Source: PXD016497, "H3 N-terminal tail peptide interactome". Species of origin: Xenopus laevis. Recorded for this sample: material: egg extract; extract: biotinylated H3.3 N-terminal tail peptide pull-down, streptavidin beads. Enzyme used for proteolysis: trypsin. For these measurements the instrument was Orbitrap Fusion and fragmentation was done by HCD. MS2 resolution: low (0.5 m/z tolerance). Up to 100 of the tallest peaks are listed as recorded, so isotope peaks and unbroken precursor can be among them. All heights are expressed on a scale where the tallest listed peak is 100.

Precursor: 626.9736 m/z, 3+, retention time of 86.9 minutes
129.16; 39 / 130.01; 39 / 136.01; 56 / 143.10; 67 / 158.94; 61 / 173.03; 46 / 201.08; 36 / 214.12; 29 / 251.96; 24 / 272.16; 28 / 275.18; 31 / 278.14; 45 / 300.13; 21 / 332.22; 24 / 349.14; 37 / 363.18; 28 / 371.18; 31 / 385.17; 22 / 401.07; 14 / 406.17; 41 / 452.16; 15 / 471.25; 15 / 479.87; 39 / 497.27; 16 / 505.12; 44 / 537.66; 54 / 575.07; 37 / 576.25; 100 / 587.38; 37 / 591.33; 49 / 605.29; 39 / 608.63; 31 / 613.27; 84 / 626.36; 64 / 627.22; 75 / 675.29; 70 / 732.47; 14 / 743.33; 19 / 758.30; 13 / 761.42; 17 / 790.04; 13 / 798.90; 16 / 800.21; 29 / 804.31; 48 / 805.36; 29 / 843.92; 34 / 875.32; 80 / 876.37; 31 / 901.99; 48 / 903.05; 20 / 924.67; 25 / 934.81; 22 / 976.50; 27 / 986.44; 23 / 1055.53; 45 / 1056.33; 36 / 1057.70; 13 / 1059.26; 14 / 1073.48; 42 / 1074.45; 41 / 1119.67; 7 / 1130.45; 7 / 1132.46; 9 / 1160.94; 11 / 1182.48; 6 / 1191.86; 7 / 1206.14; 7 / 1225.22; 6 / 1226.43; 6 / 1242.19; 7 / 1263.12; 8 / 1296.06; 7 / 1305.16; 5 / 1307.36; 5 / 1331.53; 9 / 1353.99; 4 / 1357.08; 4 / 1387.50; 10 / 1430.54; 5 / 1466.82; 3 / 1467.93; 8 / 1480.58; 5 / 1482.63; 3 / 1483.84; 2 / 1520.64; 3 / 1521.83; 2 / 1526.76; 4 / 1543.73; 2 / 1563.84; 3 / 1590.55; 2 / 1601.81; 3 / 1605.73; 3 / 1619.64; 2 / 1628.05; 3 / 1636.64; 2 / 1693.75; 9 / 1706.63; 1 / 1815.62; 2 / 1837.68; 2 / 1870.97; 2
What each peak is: 275.18 (y3 +GAK); 406.17 (y4 +M); 505.12 (y5 +V); 576.25 (y6 +A); 675.29 (y7 +V); 804.31 (y8 +E); 875.32 (y9 +A); 976.50 (y10 +T); 1073.48 (y11 +P); 537.66 (y11(2+)); 1706.63 (y16); 173.03 (b2 +GD); 272.16 (b3 +V); 452.16 (b8(2+)); 201.08 (y2-NH3); 986.44 (b9-H2O); 136.01 (imm. Y); 158.94 (imm. W); 805.36 (y8 isotope); 876.37 (y9 isotope)
Putative peptide: GDVNYAWPTAEVAVMGAK
Chance of being right: 99%
Chemical formula: C84H127N21O26S | Calculated monoisotopic mass: 1877.8982 Da | Error: +0.4 ppm | Explained intensity: 36% | Bond coverage: 11 of 17 | Measured neutral mass: 1877.899 Da | Order not shown by the fragments: G1-D2, N4-W7, G16-K18